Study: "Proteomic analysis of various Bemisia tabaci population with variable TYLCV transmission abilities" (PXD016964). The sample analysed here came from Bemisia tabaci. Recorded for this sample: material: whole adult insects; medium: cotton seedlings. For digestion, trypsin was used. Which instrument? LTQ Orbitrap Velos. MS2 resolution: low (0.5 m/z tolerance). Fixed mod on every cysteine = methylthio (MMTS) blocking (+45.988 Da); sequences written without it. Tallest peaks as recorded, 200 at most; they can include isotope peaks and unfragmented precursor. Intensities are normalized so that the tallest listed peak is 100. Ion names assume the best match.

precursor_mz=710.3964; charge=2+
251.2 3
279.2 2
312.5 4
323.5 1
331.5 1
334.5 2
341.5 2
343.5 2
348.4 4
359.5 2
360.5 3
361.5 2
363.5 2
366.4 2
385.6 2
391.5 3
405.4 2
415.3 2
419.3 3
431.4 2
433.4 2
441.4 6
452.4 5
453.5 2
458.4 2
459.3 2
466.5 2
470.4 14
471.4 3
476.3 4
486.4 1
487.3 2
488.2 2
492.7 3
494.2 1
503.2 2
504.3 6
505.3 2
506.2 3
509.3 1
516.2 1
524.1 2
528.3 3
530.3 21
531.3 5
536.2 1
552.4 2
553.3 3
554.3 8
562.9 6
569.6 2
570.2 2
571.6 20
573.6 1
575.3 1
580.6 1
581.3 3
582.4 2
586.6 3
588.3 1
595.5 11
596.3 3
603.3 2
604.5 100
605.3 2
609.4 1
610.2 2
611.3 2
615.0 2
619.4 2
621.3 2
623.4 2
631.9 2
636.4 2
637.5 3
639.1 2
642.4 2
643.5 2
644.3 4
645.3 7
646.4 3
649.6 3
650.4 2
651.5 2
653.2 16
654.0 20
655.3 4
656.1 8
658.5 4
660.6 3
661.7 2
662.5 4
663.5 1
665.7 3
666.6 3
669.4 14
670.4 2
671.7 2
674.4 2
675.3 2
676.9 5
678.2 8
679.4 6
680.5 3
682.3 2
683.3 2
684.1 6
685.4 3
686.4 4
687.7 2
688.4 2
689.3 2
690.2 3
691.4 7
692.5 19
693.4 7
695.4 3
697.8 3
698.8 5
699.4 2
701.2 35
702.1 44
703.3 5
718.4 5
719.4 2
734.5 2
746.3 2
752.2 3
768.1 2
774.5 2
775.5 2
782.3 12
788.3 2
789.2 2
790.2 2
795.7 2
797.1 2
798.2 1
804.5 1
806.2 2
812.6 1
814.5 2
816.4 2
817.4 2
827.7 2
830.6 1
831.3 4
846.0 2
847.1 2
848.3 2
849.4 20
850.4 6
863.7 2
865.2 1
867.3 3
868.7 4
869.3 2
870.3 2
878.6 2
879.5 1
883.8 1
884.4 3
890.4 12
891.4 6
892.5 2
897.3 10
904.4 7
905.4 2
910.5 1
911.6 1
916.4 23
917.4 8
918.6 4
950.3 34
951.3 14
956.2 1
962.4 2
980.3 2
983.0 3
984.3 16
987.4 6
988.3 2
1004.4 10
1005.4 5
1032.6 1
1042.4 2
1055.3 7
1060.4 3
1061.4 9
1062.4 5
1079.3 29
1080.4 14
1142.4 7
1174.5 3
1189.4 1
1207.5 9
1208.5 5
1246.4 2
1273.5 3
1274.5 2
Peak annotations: 530.3 [y5]; 645.3 [y6 +D]; 849.4 [y8 +FG]; 950.3 [y9 +T]; 1079.3 [y10 +E]; 1207.5 [y11 +K]; 604.5 [y11 2+]; 654.0 [y12 2+ +V]; 470.4 [b4]; 718.4 [b6 +TF]; 775.5 [b7 +G]; 890.4 [b8 +D]; 1060.4 [b10 +GL]; 1174.5 [b11 +N]; 1273.5 [b12 +V]; 831.3 [y8-H2O]; 1061.4 [y10-H2O]; 553.3 [b5-H2O]; 554.3 [b5-NH3]; 701.2 [parent-H2O 2+]; 471.4 [b4 iso1]; 531.3 [y5 iso1]; 646.4 [y6 iso1]; 719.4 [b6 iso1]; 850.4 [y8 iso1]; 891.4 [b8 iso1]; 951.3 [y9 iso1]; 1080.4 [y10 iso1]; 1208.5 [y11 iso1]; 1274.5 [b12 iso1]
Best hit: IVKETFGDGLNVK, probability 0.99
Modified residues: none; Bond coverage: 11 of 12; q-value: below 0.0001; Source protein: Large ribosomal subunit protein mL46 (BEMITA_LOCUS6812, A0A9P0ACG1); Protein positions: 192-204; Taxon: Bemisia tabaci